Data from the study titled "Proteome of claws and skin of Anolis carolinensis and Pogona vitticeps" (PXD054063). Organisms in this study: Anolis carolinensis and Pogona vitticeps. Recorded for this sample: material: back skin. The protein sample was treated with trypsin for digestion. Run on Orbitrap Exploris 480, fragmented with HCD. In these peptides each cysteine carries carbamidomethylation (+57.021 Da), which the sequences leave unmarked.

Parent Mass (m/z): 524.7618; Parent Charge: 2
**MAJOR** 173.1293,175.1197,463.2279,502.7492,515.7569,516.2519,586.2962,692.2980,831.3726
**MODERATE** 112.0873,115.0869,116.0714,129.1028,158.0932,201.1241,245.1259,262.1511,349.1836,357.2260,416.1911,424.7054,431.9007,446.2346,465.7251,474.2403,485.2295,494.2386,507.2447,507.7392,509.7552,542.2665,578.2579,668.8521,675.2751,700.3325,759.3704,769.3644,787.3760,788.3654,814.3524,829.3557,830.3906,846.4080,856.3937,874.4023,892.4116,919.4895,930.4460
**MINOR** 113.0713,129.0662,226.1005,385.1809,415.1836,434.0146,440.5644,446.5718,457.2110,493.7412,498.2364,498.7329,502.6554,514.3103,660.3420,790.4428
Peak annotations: 175.1197 [y1] | 262.1511 [y2] | 349.1836 [y3] | 463.2279 [y4] | 578.2579 [y5] | 692.2980 [y6] | 424.7054 [y7(2+)] | 474.2403 [y8(2+)] | 201.1241 [b2] | 357.2260 [b3] | 586.2962 [b5] | 700.3325 [b6] | 787.3760 [b7] | 874.4023 [b8] | 158.0932 [y1-NH3] | 245.1259 [y2-NH3] | 675.2751 [y6-NH3] | 830.3906 [y7-H2O] | 831.3726 [y7-NH3] | 416.1911 [y7-NH3(2+)] | 930.4460 [y8-NH3] | 465.7251 [y8-NH3(2+)] | 769.3644 [b7-H2O] | 385.1809 [b7-H2O(2+)] | 856.3937 [b8-H2O] | 173.1293 [a2] | 846.4080 [a8] | 515.7569 [p-H2O(2+)] | 516.2519 [p-NH3(2+)] | 112.0873 [imm(R-NH3)]
Call: TVRNDNSSR 0.99
Modified residues: none | Monoisotopic mass: 1047.5057 Da | Error: +3.2 ppm | Intensity explained: 66% | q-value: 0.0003 | Residues the ladder does not order: none